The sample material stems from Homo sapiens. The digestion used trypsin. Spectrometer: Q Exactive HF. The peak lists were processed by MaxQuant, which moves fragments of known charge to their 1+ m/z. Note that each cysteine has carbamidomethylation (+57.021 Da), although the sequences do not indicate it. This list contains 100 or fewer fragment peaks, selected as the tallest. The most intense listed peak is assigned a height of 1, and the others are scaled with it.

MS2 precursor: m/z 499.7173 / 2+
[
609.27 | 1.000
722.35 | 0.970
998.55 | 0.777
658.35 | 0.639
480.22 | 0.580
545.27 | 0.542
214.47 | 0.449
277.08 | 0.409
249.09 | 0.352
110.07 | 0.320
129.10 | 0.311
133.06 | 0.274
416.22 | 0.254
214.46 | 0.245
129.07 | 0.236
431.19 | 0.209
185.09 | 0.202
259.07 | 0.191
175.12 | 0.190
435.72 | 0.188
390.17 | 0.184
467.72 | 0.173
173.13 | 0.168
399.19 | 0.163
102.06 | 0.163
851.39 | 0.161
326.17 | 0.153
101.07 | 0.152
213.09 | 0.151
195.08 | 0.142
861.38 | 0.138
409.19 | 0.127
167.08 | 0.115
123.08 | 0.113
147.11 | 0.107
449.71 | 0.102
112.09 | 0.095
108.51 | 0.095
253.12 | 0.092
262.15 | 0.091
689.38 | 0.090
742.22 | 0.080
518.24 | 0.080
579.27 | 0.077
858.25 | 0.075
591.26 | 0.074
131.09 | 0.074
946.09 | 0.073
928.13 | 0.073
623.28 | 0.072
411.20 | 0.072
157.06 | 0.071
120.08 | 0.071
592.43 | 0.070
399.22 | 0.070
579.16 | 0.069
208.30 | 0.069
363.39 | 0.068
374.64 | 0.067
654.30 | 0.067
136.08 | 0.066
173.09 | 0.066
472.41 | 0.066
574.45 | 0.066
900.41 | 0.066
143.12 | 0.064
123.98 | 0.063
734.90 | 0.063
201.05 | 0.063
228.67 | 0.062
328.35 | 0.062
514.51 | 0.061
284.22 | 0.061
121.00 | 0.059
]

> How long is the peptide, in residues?
8 residues long.

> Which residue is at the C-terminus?
Arginine (R)

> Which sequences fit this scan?
- M(+15.99)ELEAM(+15.99)SR - 0.99

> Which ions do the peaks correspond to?
102.06 → imm E
112.09 → imm R-NH3
175.12 → y1
213.09 → b2-CH4SO
249.09 → a2
259.07 → b2-H2O
262.15 → y2
277.08 → b2
326.17 → b3-CH4SO
390.17 → b3
409.19 → y3
416.22 → y4-CH4SO
467.72 → precursor-CH4SO²⁺
480.22 → y4
545.27 → y5-CH4SO
591.26 → y5-H2O
609.27 → y5
658.35 → y6-CH4SO
722.35 → y6
851.39 → y7

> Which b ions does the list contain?
b2 and b3.

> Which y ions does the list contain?
y1, y2, y3, y4, y5, y6 and y7.

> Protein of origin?
Dolichyl-diphosphooligosaccharide--protein glycosyltransferase subunit TMEM258 (TMEM258, P61165), residues 1 to 8.

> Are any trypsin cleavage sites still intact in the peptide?
None present.